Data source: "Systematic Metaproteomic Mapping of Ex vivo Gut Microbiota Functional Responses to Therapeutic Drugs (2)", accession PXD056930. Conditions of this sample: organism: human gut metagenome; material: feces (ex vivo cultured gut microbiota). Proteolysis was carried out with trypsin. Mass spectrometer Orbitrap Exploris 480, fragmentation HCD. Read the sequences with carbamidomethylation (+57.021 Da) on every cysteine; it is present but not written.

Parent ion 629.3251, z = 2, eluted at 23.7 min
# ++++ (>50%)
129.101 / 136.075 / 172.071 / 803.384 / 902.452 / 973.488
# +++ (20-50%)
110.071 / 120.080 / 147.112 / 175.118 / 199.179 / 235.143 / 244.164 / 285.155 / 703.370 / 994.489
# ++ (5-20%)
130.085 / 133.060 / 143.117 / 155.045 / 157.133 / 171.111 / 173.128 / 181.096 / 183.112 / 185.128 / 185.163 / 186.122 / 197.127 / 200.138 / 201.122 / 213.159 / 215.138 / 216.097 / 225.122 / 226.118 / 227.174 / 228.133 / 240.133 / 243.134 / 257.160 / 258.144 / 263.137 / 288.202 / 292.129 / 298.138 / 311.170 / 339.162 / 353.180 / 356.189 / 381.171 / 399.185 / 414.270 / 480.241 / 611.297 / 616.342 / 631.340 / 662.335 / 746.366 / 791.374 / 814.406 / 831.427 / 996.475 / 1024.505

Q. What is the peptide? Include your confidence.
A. GNIAVGDEEVVR
Match confidence: secure, 99%

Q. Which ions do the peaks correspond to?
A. {"b(2)-NH3": 155.045, "b(2)": 172.071, "y(1)": 175.118, "int. AVG": 228.133, "a(3)": 257.160, "b(3)": 285.155, "b(4)-NH3": 339.162, "b(4)": 356.189, "y(5)": 631.340, "y(6)": 746.366, "y(7)": 803.384, "y(8)": 902.452, "y(9)": 973.488}